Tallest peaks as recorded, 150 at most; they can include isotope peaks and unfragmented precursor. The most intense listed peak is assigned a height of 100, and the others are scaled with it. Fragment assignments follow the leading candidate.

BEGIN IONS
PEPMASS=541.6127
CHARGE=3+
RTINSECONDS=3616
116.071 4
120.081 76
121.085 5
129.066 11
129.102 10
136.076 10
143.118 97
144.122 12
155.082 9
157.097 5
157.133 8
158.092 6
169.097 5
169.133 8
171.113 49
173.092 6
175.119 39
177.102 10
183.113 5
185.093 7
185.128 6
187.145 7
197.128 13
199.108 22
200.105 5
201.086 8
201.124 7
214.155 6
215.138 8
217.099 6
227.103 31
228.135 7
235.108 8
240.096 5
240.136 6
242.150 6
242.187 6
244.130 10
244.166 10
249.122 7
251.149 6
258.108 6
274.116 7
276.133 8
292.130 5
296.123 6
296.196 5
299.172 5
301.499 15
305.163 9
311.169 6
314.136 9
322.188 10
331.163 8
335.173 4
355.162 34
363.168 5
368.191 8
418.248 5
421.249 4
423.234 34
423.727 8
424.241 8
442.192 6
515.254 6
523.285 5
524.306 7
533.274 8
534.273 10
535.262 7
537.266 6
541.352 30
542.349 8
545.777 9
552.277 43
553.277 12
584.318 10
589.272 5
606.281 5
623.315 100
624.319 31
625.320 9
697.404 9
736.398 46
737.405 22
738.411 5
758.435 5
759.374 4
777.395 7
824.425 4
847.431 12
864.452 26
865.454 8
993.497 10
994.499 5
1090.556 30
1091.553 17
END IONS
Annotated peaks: y1 +R = 175.12 | y2 +F = 322.19 | y3 +T = 423.23 | y4 +E = 552.28 | y5 +A = 623.32 | y6 +I = 736.40 | y7 +Q = 864.45 | y8 +E = 993.50 | y9 +P = 1090.56 | y9++ = 545.78 | b2 +AV = 171.11 | b3 +A = 242.15 | b4 +G = 299.17 | b6 +FS = 533.27 | b8 +PE = 759.37 | y1-NH3 = 158.09 | y2-NH3 = 305.16 | y4-H2O = 534.27 | y7-NH3 = 847.43 | y7-H2O++ = 423.73 | y9-NH3++ = 537.27 | a2 = 143.12 | a3 = 214.16 | int. AG = 129.07 | int. SP-CO = 157.10 | int. IA-CO = 157.13 | int. AE-CO = 173.09 | int. SP = 185.09 | int. IA = 185.13 | int. PE-CO = 199.11 | int. AE = 201.09 | int. FS-H2O = 217.10 | int. PE = 227.10 | int. VAG = 228.14 | int. FS = 235.11 | int. EQ-H2O = 240.10 | int. TF = 249.12 | int. EQ = 258.11 | int. GFS-H2O = 274.12 | int. AGF = 276.13 | int. GFS = 292.13 | int. SPE-H2O = 296.12 | int. SPE = 314.14 | int. PEQ = 355.16 | int. AGFS = 363.17 | int. SPEQ = 442.19 | imm(F) = 120.08 | imm(F) isotope = 121.09 | a2 isotope = 144.12 | y3 isotope = 424.24 | y4 isotope = 553.28 | y5 isotope = 624.32 | y5 2nd isotope = 625.32 | y6 isotope = 737.41 | y6 2nd isotope = 738.41 | y7 isotope = 865.45 | y8 isotope = 994.50 | y9 isotope = 1091.55
Leading candidate: AVAGFSPEQIAETFR - 99%
Modifications: none
Formula: C73H111N19O23
Share of listed intensity explained: 77%
Backbone bonds with an ion: 12 of 14
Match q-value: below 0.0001
Neutral mass: 1621.816 Da

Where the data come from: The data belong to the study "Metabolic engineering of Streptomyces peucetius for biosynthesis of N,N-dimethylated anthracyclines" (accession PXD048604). Organism: Streptomyces peucetius subsp. caesius. The digest was prepared with trypsin. The spectra come from Q Exactive HF, and fragmentation was by HCD.